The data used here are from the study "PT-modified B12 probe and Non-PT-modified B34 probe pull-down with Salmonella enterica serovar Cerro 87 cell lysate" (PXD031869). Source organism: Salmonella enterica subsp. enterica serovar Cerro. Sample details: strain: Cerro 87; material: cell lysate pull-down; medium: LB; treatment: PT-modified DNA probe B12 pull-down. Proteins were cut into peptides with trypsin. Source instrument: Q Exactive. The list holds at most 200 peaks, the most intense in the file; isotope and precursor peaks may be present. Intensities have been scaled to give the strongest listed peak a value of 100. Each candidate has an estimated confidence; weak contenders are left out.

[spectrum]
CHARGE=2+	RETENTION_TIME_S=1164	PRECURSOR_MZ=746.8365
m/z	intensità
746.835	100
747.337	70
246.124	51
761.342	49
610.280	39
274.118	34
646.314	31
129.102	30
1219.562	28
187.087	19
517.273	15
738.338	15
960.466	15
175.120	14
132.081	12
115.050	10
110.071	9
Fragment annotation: y1 +R at 175.12, y5 at 517.27, y6 +E at 646.31, y7 +D at 761.34, y9 +AK at 960.47, y12 +GSD at 1219.56, y12++ at 610.28, b2 +SW at 274.12, a2 at 246.12, p++ at 746.84, p++ isotope at 747.34
Peptide call: SWGSDAKDEAEAAR - 90%
Error: -0.4 ppm
Bond coverage: 6 of 13
Stretches of unproven order: S1-W2, G3-D5, A6-K7, A10-A13